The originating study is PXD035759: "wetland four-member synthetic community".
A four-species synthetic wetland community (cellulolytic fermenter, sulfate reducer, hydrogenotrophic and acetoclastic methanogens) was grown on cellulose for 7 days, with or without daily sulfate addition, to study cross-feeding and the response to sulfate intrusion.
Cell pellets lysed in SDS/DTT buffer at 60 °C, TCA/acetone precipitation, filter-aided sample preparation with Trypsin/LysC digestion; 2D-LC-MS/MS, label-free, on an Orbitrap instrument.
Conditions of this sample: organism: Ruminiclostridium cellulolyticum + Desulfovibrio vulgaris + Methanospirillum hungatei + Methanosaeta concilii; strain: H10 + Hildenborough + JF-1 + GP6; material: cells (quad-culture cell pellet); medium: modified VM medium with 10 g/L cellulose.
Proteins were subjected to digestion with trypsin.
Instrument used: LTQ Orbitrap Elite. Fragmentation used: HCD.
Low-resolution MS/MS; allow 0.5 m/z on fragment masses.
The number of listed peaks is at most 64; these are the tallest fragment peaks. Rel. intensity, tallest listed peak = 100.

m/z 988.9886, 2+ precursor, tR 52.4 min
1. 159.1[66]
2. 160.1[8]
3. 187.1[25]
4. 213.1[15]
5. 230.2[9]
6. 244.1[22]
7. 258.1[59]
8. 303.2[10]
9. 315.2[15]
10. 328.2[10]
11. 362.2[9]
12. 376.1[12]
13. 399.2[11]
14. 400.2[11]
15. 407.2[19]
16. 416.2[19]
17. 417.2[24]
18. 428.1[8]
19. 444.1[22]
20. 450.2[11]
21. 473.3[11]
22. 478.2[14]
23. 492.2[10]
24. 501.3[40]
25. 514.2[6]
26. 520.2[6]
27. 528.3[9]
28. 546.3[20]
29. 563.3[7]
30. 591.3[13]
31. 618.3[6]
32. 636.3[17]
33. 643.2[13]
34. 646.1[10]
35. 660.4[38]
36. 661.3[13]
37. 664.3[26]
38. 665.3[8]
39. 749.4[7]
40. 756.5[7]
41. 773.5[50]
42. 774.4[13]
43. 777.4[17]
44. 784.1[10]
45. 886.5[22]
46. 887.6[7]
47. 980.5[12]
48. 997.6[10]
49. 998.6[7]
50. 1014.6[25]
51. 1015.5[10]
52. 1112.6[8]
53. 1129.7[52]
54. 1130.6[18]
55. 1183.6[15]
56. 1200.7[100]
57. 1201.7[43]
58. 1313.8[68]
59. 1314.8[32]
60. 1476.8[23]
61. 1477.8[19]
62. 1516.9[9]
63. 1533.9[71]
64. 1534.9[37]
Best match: DAAWGYIADQILNENGVK, probability 0.99
Modified residues: none | Mass error: -0.7 ppm | Explained intensity: 78% | Measured neutral mass: 1975.963 Da
Matched peaks:
  1200.7 y11
  1533.9 y14
  1313.8 y12
  258.1 b3
  1129.7 y10
  773.5 y7
  1201.7 y11 13C
  501.3 b5
  660.4 y6
  1534.9 y14 13C
  1314.8 y12 13C
  664.3 b6
  187.1 b2
  1014.6 y9
  417.2 y4
  1476.8 y13
  886.5 y8
  444.1 b4
  546.3 y5
  416.2 a4
  1477.8 y13 13C
  1130.6 y10 13C
  777.4 b7
  636.3 a6
  1183.6 y11-NH3
  661.3 y6 13C
  774.4 y7 13C
  400.2 y4-NH3
  473.3 a5
  399.2 y4-H2O
  1015.5 y9 13C
  997.6 y9-NH3
  303.2 y3
  1516.9 y14-NH3
  528.3 y5-H2O
  230.2 a3
  665.3 b6 13C
  1112.6 y10-NH3
  887.6 y8 13C
  756.5 y7-NH3
  749.4 a7
  998.6 y9-NH3 13C